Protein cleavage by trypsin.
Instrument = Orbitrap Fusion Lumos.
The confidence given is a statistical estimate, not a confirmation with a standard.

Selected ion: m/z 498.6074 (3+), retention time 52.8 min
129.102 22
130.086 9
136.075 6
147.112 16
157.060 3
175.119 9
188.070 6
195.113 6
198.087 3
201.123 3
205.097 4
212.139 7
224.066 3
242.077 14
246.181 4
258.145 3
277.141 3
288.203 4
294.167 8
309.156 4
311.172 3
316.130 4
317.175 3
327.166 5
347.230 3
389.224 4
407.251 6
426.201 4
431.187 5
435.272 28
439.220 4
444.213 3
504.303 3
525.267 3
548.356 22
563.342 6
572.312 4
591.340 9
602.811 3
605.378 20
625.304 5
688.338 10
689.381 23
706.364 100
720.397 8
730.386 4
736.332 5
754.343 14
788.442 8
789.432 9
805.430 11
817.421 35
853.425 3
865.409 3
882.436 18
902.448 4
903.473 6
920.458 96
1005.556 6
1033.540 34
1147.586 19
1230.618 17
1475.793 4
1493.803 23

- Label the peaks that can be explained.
  129.102	y1-18
130.086	y1-17
147.112	y1
201.123	int. TV
246.181	y2
277.141	b2-17
294.167	b2
347.230	y3
407.251	b3
504.303	b4
563.342	a5
591.340	b5
689.381	y6
706.364	b6
788.442	y7
805.430	b7
902.448	b8-18
903.473	y8
920.458	b8
1033.540	b9
1147.586	b10
1230.618	b11-18
1493.803	prec

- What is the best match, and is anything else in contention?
  HRLPSDVDLNTVK
Estimated confidence: 0.99
Other contenders: none

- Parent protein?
  SHSP domain-containing protein (g.19462, A0A1B6F6S9, Cuerna arida), residues 93 to 105.

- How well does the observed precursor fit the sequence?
  The expected m/z is 498.6072, making the error +0.4 ppm.

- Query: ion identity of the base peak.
  The signal at m/z 706.364 is annotated b6: the first 6 residues (HRLPSD), charge 1+.

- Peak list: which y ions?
  y1, y2, y3, y6, y7 and y8.